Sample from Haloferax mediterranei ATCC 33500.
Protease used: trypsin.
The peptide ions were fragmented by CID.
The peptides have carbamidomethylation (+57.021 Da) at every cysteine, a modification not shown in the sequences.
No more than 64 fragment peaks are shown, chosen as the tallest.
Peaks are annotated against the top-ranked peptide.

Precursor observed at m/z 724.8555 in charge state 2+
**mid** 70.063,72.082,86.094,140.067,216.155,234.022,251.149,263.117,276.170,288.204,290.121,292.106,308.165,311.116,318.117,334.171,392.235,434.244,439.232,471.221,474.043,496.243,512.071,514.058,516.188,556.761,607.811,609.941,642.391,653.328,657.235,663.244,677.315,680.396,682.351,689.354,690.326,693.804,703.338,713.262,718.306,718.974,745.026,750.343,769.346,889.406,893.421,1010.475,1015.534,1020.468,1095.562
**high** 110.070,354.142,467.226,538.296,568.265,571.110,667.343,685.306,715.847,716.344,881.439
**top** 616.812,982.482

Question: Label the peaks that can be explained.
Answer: Imm-V = 72.08; Imm-L/I = 86.09; Imm-H = 110.07; internal HL = 251.15; y2 = 276.17; b3 = 354.14; a4 = 439.23; b4 = 467.23; y4 = 538.30; b5 = 568.27; y10-H2O²⁺ = 607.81; y10²⁺ = 616.81; y5 = 653.33; y11²⁺ = 667.34; parent-H2O²⁺ = 715.85; parent-NH3²⁺ = 716.34; y6-H2O = 750.34; y7 = 881.44; y8 = 982.48; y9 = 1095.56

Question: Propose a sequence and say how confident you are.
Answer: DTHLTLDDYVTR (confidence 99%)

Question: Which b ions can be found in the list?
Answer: b3, b4 and b5.

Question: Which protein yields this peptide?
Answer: Poly(3-hydroxyalkanoate) polymerase subunit PhaC (phaC, I3R9Z4), residues 115 to 126.

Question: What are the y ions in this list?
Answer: y2, y4, y5, y7, y8, y9, y10 and y11.

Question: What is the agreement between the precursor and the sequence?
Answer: The computed m/z is 724.8544; the error is therefore +1.5 ppm.